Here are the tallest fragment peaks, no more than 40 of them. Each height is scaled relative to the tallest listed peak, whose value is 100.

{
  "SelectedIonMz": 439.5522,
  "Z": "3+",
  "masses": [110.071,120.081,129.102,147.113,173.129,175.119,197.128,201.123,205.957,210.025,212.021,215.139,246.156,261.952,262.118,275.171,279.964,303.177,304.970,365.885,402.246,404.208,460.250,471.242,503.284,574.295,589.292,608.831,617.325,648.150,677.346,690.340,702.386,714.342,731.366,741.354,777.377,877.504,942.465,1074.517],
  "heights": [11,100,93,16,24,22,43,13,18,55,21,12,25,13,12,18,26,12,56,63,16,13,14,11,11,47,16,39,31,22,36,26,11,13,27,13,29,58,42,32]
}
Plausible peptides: {"ELDQEKGDVQR": "firm, 99%"}
Monoisotopic mass: 1315.6368 Da | Error: -1.5 ppm | Explained intensity: 18% | Cleavages seen: 6 of 10 | Precursor neutral mass: 1315.635 Da | Order not shown by the fragments: E1-L2, D3-E5, G7-D8
Peak annotations:
- 574.295: y5+
- 942.465: y8-NH3+
- 1074.517: y9+
- 175.119: y1+
- 402.246: y3+
- 215.139: a2+
- 303.177: y2+
- 702.386: y6+
- 471.242: y8-H2O++

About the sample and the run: The digesting enzyme was trypsin. Peaks come from MaxQuant's processed lists, in which most multiply charged fragments are given as 1+.